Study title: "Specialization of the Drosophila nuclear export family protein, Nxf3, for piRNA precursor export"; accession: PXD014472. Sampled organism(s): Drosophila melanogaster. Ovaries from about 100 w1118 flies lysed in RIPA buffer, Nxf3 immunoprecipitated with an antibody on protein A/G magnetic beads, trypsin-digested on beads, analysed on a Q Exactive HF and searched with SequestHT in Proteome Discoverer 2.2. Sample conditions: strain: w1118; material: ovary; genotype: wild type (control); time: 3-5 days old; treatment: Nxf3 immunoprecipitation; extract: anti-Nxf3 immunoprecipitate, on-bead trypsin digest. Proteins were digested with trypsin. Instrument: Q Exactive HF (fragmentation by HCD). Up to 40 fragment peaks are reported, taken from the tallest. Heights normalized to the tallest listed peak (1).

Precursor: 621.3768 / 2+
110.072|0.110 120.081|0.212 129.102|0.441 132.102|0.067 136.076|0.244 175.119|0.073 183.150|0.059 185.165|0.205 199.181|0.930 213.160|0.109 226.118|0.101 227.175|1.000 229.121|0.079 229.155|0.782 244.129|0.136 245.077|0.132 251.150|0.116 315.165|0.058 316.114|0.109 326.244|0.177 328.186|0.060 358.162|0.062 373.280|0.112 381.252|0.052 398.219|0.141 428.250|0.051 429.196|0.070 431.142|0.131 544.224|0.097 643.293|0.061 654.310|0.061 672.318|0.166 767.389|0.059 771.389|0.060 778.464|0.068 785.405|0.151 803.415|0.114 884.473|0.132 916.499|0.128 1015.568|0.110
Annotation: 132.102 [y1] | 373.280 [y3] | 803.415 [y7] | 916.499 [y8] | 1015.568 [y9] | 227.175 [b2] | 326.244 [b3] | 785.405 [y7-H2O] | 199.181 [a2] | 315.165 [internal-ADK] | 316.114 [internal-DEA] | 328.186 [internal-VLD] | 358.162 [internal-LDE] | 428.250 [internal-ADKL] | 429.196 [internal-LDEA] | 431.142 [internal-DEAD]
Sequences that fit: {"ILVLDEADKLL": "firm, 99%"}
PTMs: none | Elemental formula: C57H100N12O18 | Precursor error: +9.0 ppm | Matched intensity: 47% | Backbone bonds with an ion: 5 of 10 | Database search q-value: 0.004 | Protein: ATP-dependent RNA helicase me31b (me31B, P23128) | Residues: 203-213 | Protein's organism: Drosophila melanogaster | Precursor neutral mass: 1240.739 Da | Residues whose order the peaks leave open: D5-D8, K9-L10